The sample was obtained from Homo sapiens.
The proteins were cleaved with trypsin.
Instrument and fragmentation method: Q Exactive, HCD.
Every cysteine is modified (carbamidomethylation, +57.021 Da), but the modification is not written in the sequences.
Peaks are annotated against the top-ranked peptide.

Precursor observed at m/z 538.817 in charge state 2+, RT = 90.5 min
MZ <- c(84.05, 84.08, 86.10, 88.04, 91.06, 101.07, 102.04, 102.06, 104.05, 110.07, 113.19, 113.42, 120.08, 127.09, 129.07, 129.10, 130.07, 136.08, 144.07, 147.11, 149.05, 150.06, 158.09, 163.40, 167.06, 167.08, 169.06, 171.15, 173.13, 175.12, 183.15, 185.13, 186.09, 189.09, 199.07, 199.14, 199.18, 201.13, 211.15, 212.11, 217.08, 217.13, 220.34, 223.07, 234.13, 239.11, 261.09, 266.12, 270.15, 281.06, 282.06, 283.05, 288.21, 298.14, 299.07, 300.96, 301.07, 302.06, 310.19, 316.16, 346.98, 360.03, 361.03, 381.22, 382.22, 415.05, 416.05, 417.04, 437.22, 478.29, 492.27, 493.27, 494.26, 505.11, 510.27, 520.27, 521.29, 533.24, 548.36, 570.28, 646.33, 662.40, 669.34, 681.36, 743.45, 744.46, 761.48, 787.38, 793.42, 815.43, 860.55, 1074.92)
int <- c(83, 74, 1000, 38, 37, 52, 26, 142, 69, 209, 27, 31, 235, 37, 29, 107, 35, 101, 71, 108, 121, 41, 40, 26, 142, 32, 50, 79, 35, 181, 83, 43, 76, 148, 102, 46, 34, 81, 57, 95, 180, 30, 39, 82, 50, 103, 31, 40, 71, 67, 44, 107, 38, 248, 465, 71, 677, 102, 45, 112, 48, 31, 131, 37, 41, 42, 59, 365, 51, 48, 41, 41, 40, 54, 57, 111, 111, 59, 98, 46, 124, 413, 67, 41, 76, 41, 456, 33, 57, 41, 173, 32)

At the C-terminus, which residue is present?
Arginine (R)

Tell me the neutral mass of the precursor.
Computed: 1075.619 Da. Method: (m/z − 1.00728) × 2.

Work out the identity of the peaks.
175.12 = y1 +R, 288.21 = y2 +I, 548.36 = y4 +FL, 662.40 = y5 +N, 761.48 = y6 +V, 860.55 = y7 +V, 217.08 = b2 +DT, 316.16 = b3 +V, 158.09 = y1-NH3, 744.46 = y6-NH3, 199.07 = b2-H2O, 298.14 = b3-H2O, 88.04 = a1, 189.09 = a2, 86.10 = imm(L/I), 120.08 = imm(F)

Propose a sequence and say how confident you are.
DTVVNFLIR (98%)

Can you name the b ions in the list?
b2 and b3.